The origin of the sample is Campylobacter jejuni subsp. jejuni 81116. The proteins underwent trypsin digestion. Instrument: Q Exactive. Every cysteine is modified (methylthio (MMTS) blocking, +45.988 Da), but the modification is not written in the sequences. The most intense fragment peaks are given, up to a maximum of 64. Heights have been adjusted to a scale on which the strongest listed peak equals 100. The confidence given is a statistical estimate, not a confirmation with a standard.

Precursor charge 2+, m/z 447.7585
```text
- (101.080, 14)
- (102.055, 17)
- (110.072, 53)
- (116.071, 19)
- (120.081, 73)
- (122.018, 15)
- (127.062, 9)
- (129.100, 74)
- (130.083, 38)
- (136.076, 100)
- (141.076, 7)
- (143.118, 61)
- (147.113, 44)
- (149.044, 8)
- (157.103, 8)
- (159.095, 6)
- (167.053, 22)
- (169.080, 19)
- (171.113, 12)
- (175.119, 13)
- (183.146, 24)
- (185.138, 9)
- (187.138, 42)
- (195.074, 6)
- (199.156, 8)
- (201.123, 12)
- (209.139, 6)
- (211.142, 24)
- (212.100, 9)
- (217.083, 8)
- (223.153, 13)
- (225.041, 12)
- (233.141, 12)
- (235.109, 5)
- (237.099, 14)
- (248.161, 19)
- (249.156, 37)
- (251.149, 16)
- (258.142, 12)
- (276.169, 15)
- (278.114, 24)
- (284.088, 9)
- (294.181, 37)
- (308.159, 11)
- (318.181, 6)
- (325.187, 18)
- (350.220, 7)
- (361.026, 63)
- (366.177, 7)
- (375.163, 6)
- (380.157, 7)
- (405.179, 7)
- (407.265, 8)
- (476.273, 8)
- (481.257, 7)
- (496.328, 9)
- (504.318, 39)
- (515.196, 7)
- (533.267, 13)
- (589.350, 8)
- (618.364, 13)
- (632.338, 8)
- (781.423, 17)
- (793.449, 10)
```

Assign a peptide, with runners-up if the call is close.
IYNPLFK
Confidence in the match: almost certain, 99%
Next best: none found

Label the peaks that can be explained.
ion	m/z
y1	147.113
y2	294.181
y3	407.265
y4	504.318
y5	618.364
y6	781.423
y1-H2O	129.100
y2-H2O	276.169
a2	249.156
internal NPL	325.187
internal YNP	375.163
immonium F	120.081
immonium Y	136.076

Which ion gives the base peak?
The peak at m/z 136.076 is assigned to immonium Y, which represents the immonium ion of tyrosine.

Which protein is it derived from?
D-alanine--D-alanine ligase (ddl, A8FLL1), residues 271 to 277.